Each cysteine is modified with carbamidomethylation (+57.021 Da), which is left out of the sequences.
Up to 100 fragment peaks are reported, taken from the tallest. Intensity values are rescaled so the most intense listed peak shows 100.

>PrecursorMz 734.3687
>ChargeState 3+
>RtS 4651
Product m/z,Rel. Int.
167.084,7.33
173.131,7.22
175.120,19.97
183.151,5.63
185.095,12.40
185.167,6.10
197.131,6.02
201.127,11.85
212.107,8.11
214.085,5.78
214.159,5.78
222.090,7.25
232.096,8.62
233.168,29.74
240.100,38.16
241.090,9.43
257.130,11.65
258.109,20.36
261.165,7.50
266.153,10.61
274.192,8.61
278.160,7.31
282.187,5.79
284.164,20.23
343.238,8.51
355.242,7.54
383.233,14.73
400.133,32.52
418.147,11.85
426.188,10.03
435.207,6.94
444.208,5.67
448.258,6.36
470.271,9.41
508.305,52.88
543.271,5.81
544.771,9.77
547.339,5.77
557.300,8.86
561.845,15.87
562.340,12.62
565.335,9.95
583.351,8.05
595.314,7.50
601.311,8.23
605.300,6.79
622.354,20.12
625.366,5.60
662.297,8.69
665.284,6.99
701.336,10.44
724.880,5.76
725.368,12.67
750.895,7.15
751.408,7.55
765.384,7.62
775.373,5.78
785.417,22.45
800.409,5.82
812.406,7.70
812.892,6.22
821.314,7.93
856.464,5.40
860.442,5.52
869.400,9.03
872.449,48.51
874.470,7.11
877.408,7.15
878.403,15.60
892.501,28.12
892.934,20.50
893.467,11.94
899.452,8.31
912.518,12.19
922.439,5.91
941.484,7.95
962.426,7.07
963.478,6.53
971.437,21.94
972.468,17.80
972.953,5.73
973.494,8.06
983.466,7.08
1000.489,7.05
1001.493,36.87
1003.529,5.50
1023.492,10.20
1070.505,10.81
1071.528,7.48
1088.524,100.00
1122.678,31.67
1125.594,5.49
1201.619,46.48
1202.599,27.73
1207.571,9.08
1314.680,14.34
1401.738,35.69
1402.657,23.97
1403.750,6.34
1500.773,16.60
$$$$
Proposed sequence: EQCPSVVSLLSESYNPHVR
Certainty: very high
Modified residues: only the fixed ones; Calculated monoisotopic mass: 2200.0583 Da; Precursor mass error: +11.8 ppm; Share of listed intensity explained: 53%; Backbone bonds with an ion: 14 of 18; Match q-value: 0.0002; Observed mass: 2200.084 Da; Peptide ends: one end was not made by the enzyme; Order not shown by the fragments: E1-Q2, P4-V6, P16-H17
Ion assignments:
167.084 int. PS-18
173.131 int. SL-28
175.120 y1
185.095 int. PS
201.127 int. SL
212.107 int. NP
240.100 b2-18
241.090 b2-17
258.109 b2
266.153 int. PSV-18
274.192 y2
284.164 int. PSV
383.233 int. PSVV
400.133 b3-18
418.147 b3
508.305 y4
544.771 y9^2
583.351 int. PSVVSL
601.311 y10^2
622.354 y5
750.895 y13^2
785.417 y6
869.400 b8-18
872.449 y7
963.478 y17-18^2
972.468 y17^2
983.466 b9-17
1000.489 b9
1001.493 y8
1070.505 y9-18
1088.524 y9
1201.619 y10
1314.680 y11
1401.738 y12
1500.773 y13

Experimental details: The sample under study is from Homo sapiens. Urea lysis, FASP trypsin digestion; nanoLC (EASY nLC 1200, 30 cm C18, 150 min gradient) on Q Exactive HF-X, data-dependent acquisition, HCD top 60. Experimental condition: strain: HK-2; material: cells. enzyme=trypsin. MS/MS fragmentation: HCD.